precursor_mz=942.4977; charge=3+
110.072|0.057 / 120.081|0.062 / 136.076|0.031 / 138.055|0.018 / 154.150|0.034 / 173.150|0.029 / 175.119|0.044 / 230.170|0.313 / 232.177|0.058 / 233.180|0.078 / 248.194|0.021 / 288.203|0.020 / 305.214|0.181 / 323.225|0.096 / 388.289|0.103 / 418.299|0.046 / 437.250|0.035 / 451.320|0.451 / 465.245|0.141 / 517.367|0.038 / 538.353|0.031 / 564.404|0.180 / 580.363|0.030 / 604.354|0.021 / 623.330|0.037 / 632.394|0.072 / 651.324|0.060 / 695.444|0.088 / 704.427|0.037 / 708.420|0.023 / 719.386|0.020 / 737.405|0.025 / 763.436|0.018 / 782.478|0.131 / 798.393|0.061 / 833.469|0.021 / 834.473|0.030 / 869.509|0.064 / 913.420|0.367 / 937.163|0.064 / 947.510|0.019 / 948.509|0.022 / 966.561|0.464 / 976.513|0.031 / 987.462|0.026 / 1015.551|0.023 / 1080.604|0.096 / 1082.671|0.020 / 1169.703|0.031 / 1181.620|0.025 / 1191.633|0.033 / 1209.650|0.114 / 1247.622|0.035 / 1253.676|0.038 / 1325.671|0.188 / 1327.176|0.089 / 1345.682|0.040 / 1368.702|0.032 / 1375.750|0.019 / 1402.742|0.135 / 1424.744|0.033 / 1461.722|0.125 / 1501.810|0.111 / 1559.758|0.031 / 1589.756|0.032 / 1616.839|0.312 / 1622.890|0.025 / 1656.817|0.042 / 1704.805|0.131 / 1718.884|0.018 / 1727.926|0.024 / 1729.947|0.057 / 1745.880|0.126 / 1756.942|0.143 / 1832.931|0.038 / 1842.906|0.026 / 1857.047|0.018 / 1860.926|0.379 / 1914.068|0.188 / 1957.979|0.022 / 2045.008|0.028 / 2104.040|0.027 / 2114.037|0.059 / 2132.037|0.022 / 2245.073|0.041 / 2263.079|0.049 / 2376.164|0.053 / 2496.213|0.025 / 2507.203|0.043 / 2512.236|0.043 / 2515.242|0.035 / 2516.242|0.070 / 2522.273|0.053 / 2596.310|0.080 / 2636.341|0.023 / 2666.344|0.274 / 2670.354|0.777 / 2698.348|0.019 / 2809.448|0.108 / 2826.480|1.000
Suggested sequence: (tmtpro)-C(cam)WFDGK(tmtpro)VDENPSSMLK(tmtpro)
Chance of being right: 99%
Next best: none close
PTMs: a TMTpro tag on the N-terminus, carbamidomethylation on C1, a TMTpro tag on K6 and a TMTpro tag on K16; Calculated mass: 2824.4710 Da; Precursor mass error: +0.1 ppm; Share of listed intensity explained: 36%; Cleavages seen: 14 of 15; Protein's organism: Python bivittatus; Measured neutral mass: 2824.471 Da; Order not fixed by the main ion series: G5-K6
Fragment annotation:
966.561 y6
451.320 y1
913.420 b4
1616.839 b8
305.214 intact tag
564.404 y2
465.245 b1
1402.742 b6
782.478 y4
1745.880 b9
1209.650 y8
1501.810 b7
1080.604 y7
695.444 y3
869.509 y5
120.081 F immonium
798.393 b3
651.324 b2
2245.073 b14-NH3
704.427 int. DGK(tmtpro)V
623.330 a2
437.250 a1
1191.633 y8-H2O
1842.906 b10-NH3

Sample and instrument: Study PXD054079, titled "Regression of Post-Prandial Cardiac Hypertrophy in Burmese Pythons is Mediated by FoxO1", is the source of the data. Derived from Python bivittatus. Recorded for this sample: material: heart ventricle tissue; mixed: pooled feeding timepoints (TMT multiplex). For digestion, trypsin was used. The measurements were made on Q Exactive HF-X. These are deconvoluted peaks, so an ion of higher charge, the precursor included, can appear at its 1+ m/z.